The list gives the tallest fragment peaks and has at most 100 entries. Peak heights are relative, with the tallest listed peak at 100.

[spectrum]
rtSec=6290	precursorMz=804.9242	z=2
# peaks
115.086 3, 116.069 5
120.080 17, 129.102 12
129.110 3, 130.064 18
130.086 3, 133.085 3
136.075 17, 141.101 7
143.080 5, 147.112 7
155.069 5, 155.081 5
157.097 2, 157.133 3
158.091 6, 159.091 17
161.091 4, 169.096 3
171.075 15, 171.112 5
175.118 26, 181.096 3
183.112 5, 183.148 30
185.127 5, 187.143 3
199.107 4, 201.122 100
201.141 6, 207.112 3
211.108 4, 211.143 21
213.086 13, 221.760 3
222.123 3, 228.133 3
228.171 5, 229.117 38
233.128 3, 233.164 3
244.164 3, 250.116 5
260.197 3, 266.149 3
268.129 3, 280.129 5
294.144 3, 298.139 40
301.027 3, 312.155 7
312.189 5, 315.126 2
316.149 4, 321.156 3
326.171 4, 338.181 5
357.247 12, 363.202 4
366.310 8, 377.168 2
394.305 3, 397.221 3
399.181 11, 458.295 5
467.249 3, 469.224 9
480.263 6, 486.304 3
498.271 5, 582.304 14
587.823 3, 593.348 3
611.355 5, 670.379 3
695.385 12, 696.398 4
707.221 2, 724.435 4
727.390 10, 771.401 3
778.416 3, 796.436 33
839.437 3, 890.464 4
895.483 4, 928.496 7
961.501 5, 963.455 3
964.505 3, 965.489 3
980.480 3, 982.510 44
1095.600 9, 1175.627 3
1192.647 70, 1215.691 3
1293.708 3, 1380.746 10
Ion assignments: y1 +R (175.118), y2 +Y (338.181), y3 +M (469.224), y4 +L (582.304), y5 +I (695.385), y6 +T (796.436), y7 +W (982.510), y8 +L (1095.600), y9 +P (1192.647), y10 +T (1293.708), y11 +S (1380.746), b2 +DL (229.117), b3 +S (316.149), y1-NH3 (158.091), y2-NH3 (321.156), y6-H2O (778.416), y7-H2O (964.505), y7-NH3 (965.489), y9-NH3 (1175.627), y9-H2O++ (587.823), b2-H2O (211.108), b3-H2O (298.139), b4-H2O (399.181), a2 (201.122), internal TP-CO (171.112), internal TP-H2O (181.096), internal PL-CO (183.148), internal TP (199.107), internal PL (211.143), internal TPL (312.189), internal PLW (397.221), internal TPLW (498.271), internal PLWTI (611.355), internal PLWTIL (724.435), Imm-Y (136.075), Imm-W (159.091)
Matches:
1. DLSTPLWTILMYR, 0.99
Elemental formula: C75H117N17O20S | Calculated mass: 1607.8382 Da | Explained intensity: 65% | Bonds covered: 11 of 12 | Source protein: asparagine synthase (glutamine-hydrolyzing) (NITMOv2_3394, A0A0K2GFQ5) | Position in protein: 605-617 | Taxon: Nitrospira moscoviensis | Residues whose order the peaks leave open: D1-L2

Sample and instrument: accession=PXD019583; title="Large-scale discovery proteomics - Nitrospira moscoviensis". Sample organism: Nitrospira moscoviensis. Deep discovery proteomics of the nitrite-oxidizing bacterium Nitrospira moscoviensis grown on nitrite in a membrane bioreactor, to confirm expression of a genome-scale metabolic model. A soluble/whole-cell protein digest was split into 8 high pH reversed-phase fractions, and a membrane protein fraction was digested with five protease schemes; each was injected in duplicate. Sample conditions: run type: fraction series; strain: M-1; genome: NZ_CP011801.1; material: cells; medium: NOB mineral salts medium with nitrite; setting: membrane bioreactor, steady state; extract: soluble protein fraction, high pH reversed-phase fractionated; fraction: high pH fraction 8. Proteins were subjected to digestion with trypsin. Instrument: Q Exactive.